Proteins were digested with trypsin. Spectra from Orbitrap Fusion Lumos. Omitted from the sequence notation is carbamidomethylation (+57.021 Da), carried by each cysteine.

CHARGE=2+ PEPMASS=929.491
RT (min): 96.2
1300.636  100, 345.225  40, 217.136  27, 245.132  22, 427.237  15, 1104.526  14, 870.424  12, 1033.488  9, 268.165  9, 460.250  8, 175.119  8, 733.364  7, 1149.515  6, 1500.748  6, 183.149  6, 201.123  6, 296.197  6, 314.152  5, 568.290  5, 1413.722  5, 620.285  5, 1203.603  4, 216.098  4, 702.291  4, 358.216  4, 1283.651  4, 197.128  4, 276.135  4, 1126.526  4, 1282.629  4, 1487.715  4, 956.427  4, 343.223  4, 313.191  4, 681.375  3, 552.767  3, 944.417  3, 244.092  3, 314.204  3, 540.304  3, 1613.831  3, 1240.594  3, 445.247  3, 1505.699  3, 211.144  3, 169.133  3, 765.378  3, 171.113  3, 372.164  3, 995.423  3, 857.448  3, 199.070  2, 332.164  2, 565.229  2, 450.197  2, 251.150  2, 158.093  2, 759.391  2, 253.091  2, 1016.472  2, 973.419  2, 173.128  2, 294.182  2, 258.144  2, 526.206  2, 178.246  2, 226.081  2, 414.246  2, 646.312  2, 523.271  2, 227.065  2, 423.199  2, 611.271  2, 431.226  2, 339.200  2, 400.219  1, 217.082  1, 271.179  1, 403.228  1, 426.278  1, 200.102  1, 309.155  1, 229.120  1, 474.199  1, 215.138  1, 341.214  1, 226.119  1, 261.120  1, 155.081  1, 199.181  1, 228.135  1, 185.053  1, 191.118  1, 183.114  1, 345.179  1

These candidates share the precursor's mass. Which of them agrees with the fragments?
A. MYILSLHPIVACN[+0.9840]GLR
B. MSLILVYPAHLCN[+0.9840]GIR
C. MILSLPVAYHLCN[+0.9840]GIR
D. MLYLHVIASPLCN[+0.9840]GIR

C, sequence MILSLPVAYHLCN[+0.9840]GIR. The counts of b and y ions that match are 4 for A, 10 for B, 17 for C and 7 for D.

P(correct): 0.99
Peaks accounted for: y1 175.119; y3 345.225; y4 460.250; y5 620.285; y6 733.364; y7 870.424; y8 1033.488; y9 1104.526; y9++ 552.767; y10 1203.603; y11 1300.636; y12 1413.722; y13 1500.748; y14 1613.831; b2 245.132; b3 358.216; b4 445.247; y1-NH3 158.093; y2-NH3 271.179; y8-NH3 1016.472; b4-H2O 427.237; a2 217.136; internal PV-CO 169.133; internal VA 171.113; internal LS-CO 173.128; internal LS-H2O 183.114; internal LP-CO 183.149; internal PV 197.128; internal LS 201.123; internal LP 211.144; internal HL 251.150; internal PVA 268.165; internal AYH 372.164; internal PVAY 431.226; internal HLCN[+0.9840] 526.206; internal PVAYH 568.290; internal PVAYHL 681.375